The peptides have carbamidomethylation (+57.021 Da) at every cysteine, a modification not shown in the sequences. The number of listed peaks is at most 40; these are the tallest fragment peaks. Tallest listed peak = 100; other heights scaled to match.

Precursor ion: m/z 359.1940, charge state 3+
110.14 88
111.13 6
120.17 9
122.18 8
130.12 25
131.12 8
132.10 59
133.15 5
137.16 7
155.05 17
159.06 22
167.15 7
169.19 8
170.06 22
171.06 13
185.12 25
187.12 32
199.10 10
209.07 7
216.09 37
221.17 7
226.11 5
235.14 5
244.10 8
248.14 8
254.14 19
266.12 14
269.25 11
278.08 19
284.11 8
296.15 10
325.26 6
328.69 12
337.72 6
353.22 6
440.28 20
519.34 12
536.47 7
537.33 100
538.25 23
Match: GWSAHPGVVR(+10)
Confidence in the match: high, 99%
Close rivals: -
Modifications: a heavy SILAC label on R10; Molecular formula: C42[13C]6H72N12[15N]4O12; Monoisotopic mass: 1074.5598 Da
Interpreted peaks:
110.14	H immonium
159.06	W immonium
167.15	y1-H2O
185.12	y1
216.09	a2
226.11	b2-H2O
244.10	b2
266.12	y2-H2O
269.25	y5++
284.11	y2
337.72	y6++
440.28	y4
537.33	y5
538.25	y5 isotope

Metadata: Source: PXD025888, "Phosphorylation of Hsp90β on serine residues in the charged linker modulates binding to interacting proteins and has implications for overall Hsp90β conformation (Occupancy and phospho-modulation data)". Source species: Homo sapiens. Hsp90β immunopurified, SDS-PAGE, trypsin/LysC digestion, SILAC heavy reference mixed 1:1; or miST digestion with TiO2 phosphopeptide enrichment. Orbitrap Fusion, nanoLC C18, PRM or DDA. The instrument used was Orbitrap Fusion. Expect fragment mass errors of up to 0.5 m/z.